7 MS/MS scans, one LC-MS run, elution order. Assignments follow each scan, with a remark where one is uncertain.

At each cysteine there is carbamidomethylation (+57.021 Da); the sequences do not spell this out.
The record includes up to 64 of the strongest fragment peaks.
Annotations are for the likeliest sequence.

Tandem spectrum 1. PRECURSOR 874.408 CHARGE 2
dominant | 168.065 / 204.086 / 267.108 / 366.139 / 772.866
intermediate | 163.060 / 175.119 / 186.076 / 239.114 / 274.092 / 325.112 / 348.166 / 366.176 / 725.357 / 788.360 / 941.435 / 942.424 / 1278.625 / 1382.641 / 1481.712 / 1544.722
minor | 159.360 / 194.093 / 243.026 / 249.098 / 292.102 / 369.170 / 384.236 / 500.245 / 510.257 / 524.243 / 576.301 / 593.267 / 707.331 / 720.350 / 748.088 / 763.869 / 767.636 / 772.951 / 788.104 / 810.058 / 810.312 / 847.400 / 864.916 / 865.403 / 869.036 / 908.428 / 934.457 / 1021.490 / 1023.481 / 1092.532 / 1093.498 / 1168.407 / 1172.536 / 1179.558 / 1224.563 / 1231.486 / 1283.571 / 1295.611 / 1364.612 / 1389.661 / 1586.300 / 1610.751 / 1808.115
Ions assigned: 267.11 -> b2 | 1481.71 -> y13 | 348.17 -> b3-18 | 239.11 -> a2 | 1382.64 -> y12 | 366.18 -> b3 | 175.12 -> y1 | 1224.56 -> y10 | 524.24 -> b5 | 249.10 -> b2-18 | 1295.61 -> y11 | 865.40 -> precursor-18^2 | 1610.75 -> y14 | 1283.57 -> b13 | 908.43 -> y7 | 1364.61 -> y12-18 | 720.35 -> y5 | 593.27 -> b6-18
Potential peptides:
* HEVSASTQSTPASS(+203.08)R	tentative
* HEVSASTQSTPAS(+203.08)SR	speculative
* HEVSASTQS(+203.08)TPASSR	speculative
Neutral mass: 1746.801 Da

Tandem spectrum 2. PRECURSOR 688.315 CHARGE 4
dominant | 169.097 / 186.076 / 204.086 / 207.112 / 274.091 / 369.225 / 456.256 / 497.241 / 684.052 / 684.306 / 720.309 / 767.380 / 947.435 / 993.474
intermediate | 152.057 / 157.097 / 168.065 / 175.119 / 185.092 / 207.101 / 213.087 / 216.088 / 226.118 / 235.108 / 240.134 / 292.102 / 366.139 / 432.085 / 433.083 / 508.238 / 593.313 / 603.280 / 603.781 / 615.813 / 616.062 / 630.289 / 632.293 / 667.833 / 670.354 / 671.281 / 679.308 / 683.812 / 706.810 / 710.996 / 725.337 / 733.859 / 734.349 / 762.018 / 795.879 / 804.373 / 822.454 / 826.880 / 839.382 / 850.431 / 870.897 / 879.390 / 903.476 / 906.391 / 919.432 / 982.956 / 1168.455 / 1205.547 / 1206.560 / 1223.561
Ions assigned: 207.11 -> a2 | 497.24 -> y9^2 | 993.47 -> y9 | 684.05 -> precursor-17^4 | 684.31 -> precursor-17^4+i | 456.26 -> y4 | 369.23 -> y3 | 767.38 -> y7 | 235.11 -> b2 | 879.39 -> b16^2 | 679.31 -> y19^3 | 175.12 -> y1 | 603.78 -> y11^2+i | 1206.56 -> y11+i | 603.28 -> y11^2 | 1205.55 -> y11 | 593.31 -> y5 | 683.81 -> precursor-18^4 | 839.38 -> y23^3 | 795.88 -> y15^2
Potential peptides:
* SFSQQHSETQGAEKPDPESSHSPPR	good
Matched intensity: 41%; Neutral mass: 2749.231 Da; Peptide ends: one end was not made by the enzyme

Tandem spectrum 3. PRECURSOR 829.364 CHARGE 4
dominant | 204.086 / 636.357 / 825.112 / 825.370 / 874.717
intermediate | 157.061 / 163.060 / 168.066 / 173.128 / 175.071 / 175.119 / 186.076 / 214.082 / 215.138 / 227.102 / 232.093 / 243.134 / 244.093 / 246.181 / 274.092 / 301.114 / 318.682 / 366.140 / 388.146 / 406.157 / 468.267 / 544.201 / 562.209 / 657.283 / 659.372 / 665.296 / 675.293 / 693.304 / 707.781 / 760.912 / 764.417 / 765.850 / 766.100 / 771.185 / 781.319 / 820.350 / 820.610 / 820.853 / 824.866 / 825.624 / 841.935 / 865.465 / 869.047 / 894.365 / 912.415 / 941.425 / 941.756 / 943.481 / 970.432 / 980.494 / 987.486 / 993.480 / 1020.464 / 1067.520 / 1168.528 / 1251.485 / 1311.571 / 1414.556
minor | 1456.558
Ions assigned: 636.36 -> y6 | 874.72 -> y25^3 | 825.37 -> precursor-17^4+i | 825.11 -> precursor-17^4 | 825.62 -> precursor-17^4+2i | 1067.52 -> y10 | 824.87 -> precursor-18^4 | 941.76 -> y27^3+i | 318.68 -> y6^2 | 970.43 -> y28^3 | 1311.57 -> y25^2 | 865.47 -> y8 | 301.11 -> b4-18 | 675.29 -> b8-18 | 693.30 -> b8 | 244.09 -> int(N(+0.98)Q) | 232.09 -> b3 | 941.43 -> y27^3 | 175.12 -> y1 | 214.08 -> b3-18 | 764.42 -> y7 | 406.16 -> b5 | 980.49 -> y9 | 157.06 -> int(SS-18) | 227.10 -> int(PE) | 912.42 -> y26^3 | 175.07 -> int(SS) | 562.21 -> b7-18 | 388.15 -> b5-18 | 468.27 -> y4
Potential peptides:
* SGSSSSSIPESQSNHSN(+0.98)QSDSGVSDTQPAGHVR	tentative
* SGSSSSSIPESQSN(+0.98)HSNQSDSGVSDTQPAGHVR	tentative
* SGSSSSSIPESQ(+0.98)SNHSNQSDSGVSDTQPAGHVR	speculative
* SGSSSSSIPESQSNHSNQ(+0.98)SDSGVSDTQPAGHVR	speculative
Neutral mass: 3313.427 Da

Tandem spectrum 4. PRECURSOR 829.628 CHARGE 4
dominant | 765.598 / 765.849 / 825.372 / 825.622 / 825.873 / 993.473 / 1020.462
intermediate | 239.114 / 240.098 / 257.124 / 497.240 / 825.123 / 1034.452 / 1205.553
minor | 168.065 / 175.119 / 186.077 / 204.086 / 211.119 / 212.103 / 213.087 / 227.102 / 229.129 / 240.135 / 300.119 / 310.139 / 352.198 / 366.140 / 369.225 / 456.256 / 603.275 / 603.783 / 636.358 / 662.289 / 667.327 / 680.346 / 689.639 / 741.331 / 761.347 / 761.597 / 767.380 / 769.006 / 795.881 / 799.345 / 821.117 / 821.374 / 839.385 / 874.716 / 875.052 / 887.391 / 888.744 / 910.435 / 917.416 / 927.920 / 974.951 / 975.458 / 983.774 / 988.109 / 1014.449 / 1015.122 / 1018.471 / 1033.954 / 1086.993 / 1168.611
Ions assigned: 825.62 -> precursor-17^4+i | 825.87 -> precursor-17^4+2i | 825.37 -> precursor-17^4 | 765.85 -> y28^4+i | 765.60 -> y28^4 | 1020.46 -> y28^3 | 993.47 -> y9 | 825.12 -> precursor-18^4 | 1205.55 -> y11 | 257.12 -> b2 | 240.10 -> b2-17 | 239.11 -> b2-18 | 497.24 -> y9^2 | 369.23 -> y3 | 988.11 -> y27^3 | 767.38 -> y7 | 975.46 -> y9-18 | 667.33 -> y12^2 | 456.26 -> y4 | 310.14 -> int(PPN(+0.98)) | 795.88 -> y15^2 | 1018.47 -> y19^2 | 213.09 -> int(PN(+0.98)) | 1086.99 -> y20^2 | 352.20 -> y3-17 | 175.12 -> y1 | 974.95 -> y18^2 | 799.35 -> b14^2 | 887.39 -> b8 | 603.28 -> y11^2 | 917.42 -> y25^3 | 229.13 -> a2 | 680.35 -> y6 | 227.10 -> int(PE) | 741.33 -> y27^4 | 300.12 -> int(PN(+0.98)S) | 910.44 -> y17^2 | 839.39 -> y23^3
Potential peptides:
* QQPPN(+0.98)SFSQQHSETQGAEKPDPESSHSPPR	good
Matched intensity: 86%; Neutral mass: 3314.483 Da

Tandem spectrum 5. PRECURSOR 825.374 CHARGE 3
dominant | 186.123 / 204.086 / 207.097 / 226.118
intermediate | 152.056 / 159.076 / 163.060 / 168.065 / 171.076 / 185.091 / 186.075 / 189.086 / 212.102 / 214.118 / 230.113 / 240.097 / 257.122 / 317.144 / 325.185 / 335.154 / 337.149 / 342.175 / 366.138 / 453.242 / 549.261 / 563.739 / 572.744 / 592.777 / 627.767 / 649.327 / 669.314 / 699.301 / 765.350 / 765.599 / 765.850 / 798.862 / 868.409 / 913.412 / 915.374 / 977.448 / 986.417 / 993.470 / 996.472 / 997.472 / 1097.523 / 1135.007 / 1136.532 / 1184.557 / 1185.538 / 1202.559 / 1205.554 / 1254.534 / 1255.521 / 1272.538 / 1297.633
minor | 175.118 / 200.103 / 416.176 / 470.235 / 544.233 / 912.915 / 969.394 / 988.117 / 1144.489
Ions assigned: 207.10 -> y2 | 186.12 -> a2 | 1272.54 -> b12 | 1202.56 -> y11 | 212.10 -> int(AGT-18) | 214.12 -> b2 | 453.24 -> int(QPQV) | 189.09 -> y2-18 | 325.19 -> int(PQV) | 335.15 -> y3 | 342.18 -> b3 | 1255.52 -> b12-17 | 317.14 -> y3-18 | 1185.54 -> y11-17 | 230.11 -> int(AGT) | 669.31 -> int(PQVQTD) | 915.37 -> b8 | 1184.56 -> y11-18 | 1254.53 -> b12-18 | 986.42 -> b9 | 699.30 -> b6 | 977.45 -> y9 | 969.39 -> b9-17 | 416.18 -> int(QTDA) | 1144.49 -> b11 | 470.24 -> b4
Potential peptides:
* NVQQDNSEAGTQPQVQTDAQQTS	firm
Matched intensity: 38%; Neutral mass: 2473.100 Da; Peptide ends: one end was not made by the enzyme

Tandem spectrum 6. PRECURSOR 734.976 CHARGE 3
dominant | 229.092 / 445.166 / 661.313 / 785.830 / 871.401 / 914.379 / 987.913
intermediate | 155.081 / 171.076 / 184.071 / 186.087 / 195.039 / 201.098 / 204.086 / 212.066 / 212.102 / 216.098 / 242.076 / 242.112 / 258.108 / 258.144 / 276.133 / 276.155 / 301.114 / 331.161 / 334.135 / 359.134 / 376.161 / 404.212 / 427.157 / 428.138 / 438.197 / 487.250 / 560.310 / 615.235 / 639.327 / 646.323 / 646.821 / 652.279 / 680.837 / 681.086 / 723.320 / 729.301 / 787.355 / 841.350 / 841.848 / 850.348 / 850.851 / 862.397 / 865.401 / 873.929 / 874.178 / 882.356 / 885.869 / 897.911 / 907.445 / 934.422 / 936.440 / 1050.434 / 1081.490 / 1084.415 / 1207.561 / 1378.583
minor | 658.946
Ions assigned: 785.83 -> y13^2 | 229.09 -> b2 | 914.38 -> y16^2 | 987.91 -> y17^2 | 487.25 -> y4 | 212.07 -> b2-17 | 376.16 -> b3 | 850.85 -> y14^2+i | 729.30 -> precursor-17^3 | 258.11 -> int(GAE) | 841.85 -> y14-18^2+i | 850.35 -> y14^2 | 885.87 -> y15^2 | 258.14 -> y2-18 | 301.11 -> int(QN(+0.98)G) | 359.13 -> b3-17 | 276.13 -> int(FGA) | 841.35 -> y14-18^2 | 276.16 -> y2 | 201.10 -> a2 | 658.95 -> y17^3
Potential peptides:
* NNFGAEPPHQN(+0.98)GECYPNEK	good
Matched intensity: 39%; Neutral mass: 2201.906 Da

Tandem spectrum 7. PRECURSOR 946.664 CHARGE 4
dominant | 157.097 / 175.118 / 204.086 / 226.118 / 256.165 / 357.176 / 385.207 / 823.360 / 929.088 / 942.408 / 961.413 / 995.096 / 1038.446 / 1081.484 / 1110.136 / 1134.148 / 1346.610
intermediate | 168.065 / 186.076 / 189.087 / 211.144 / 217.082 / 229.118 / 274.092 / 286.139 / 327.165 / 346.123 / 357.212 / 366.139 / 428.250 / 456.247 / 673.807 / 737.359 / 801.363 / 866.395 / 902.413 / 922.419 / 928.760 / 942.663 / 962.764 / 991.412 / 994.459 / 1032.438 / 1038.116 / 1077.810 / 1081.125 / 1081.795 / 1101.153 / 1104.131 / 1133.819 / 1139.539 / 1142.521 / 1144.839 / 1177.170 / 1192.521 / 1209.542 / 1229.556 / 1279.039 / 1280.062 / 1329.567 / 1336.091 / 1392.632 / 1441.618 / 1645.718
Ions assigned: 823.36 -> y14^2 | 961.41 -> y26^3 | 1081.48 -> y9 | 157.10 -> b2 | 942.41 -> b18^2 | 226.12 -> y3^2 | 1134.15 -> y31^3+i | 995.10 -> y27^3 | 256.17 -> b3 | 357.18 -> int(GVEA) | 1346.61 -> y11 | 1110.14 -> y30^3 | 175.12 -> y1 | 385.21 -> b4 | 1038.45 -> y28^3+i | 1441.62 -> y26^2 | 217.08 -> int(SE) | 902.41 -> b9 | 1329.57 -> y11-17 | 286.14 -> int(GVE) | 737.36 -> y6 | 1209.54 -> y10 | 1392.63 -> y26-98^2 | 866.40 -> y7 | 1280.06 -> y24-98^2 | 346.12 -> int(SEE) | 1645.72 -> y14 | 1133.82 -> y31^3 | 1081.13 -> y29^3 | 673.81 -> y11^2 | 456.25 -> b5 | 801.36 -> b8 | 357.21 -> a4 | 1229.56 -> y23-98^2 | 1038.12 -> y28^3 | 428.25 -> a5 | 1279.04 -> b25-18^2 | 229.12 -> int(VE) | 994.46 -> y8 | 1142.52 -> y21-98^2 | 1192.52 -> y10-17 | 327.17 -> int(TPQ) | 189.09 -> int(TS)
Potential peptides:
* VGVEASEETPQTSSSS(+79.97)ARPGTPSDHQSQEASQFER	speculative
* VGVEASEETPQTSSS(+79.97)SARPGTPSDHQSQEASQFER	speculative
* VGVEASEETPQTSSSSARPGT(+79.97)PSDHQSQEASQFER	speculative
* VGVEASEETPQTSS(+79.97)SSARPGTPSDHQSQEASQFER	speculative
Neutral mass: 3782.627 Da

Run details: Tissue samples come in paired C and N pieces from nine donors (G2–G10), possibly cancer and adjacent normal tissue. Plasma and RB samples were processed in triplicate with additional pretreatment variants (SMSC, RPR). Protease for the digest: trypsin. Fragmented by HCD.